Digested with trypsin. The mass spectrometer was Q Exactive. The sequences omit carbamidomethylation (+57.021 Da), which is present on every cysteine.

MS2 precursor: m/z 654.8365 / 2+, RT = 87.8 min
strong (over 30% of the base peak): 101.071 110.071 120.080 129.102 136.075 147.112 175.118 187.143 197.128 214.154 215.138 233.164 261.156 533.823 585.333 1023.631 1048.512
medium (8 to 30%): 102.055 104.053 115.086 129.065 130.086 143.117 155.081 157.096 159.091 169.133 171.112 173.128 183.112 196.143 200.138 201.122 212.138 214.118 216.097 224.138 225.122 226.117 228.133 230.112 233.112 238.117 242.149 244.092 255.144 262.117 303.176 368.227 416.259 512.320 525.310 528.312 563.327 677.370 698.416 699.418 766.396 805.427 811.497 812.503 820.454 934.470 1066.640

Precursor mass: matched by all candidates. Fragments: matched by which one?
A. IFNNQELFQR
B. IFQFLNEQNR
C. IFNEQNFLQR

IFNEQNFLQR, labeled C.

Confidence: 0.99
Annotated peaks: 120.080: imm F; 233.164: a2; 1048.512: y8; 101.071: imm Q; 175.118: y1; 261.156: b2; 805.427: y6; 102.055: imm E; 677.370: y5; 934.470: y7; 416.259: y3; 303.176: y2; 563.327: y4